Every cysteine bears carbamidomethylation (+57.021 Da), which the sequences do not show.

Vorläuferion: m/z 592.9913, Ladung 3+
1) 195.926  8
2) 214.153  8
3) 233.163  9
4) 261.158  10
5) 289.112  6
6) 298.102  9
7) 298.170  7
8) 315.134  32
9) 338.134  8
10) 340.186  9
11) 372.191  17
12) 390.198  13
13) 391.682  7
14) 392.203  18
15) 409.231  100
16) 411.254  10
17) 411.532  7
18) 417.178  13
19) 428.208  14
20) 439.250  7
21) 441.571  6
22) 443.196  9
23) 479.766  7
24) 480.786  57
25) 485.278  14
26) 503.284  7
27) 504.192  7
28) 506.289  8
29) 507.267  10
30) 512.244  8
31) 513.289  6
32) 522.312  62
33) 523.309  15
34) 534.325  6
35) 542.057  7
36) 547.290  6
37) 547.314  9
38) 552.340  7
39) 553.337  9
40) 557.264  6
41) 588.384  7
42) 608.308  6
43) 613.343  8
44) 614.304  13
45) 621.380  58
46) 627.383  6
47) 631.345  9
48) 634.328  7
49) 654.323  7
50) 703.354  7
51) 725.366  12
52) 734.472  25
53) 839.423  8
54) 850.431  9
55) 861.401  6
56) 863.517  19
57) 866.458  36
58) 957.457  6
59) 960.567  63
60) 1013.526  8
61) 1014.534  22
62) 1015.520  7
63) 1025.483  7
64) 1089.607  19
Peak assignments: b(3)-NH3 at 298.102, b(3) at 315.134, internal LEP at 340.186, y(3)-NH3 at 392.203, y(3) at 409.231, b(4) at 428.208, y(8)²⁺ at 480.786, internal LFLE at 503.284, y(4) at 522.312, internal PELVI at 552.340, b(5)-H2O at 557.264, y(5) at 621.380, y(6) at 734.472, y(7) at 863.517, y(8) at 960.567, b(9)-H2O at 1025.483, y(9) at 1089.607
Best candidate: GEQLFLEPELVIPHR - 0.99
PTMs: none
Precursor error: -2.8 ppm
Share of listed intensity explained: 54%
Cleavages seen: 9 of 14
Source protein: Sphingomyelin phosphodiesterase 4 (SMPD4, Q9NXE4)
Taxon: Homo sapiens
Order not shown by the fragments: G1-Q3, F5-L6, P13-R15

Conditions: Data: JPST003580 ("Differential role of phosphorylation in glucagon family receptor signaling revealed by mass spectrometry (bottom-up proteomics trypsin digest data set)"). The sample comes from Homo sapiens. Sample conditions: strain: FreeStyle 293-F; material: cells; treatment: biotinylated GCGR agonist; dose: 1 µM; time: 10 min. The proteins were cleaved with trypsin.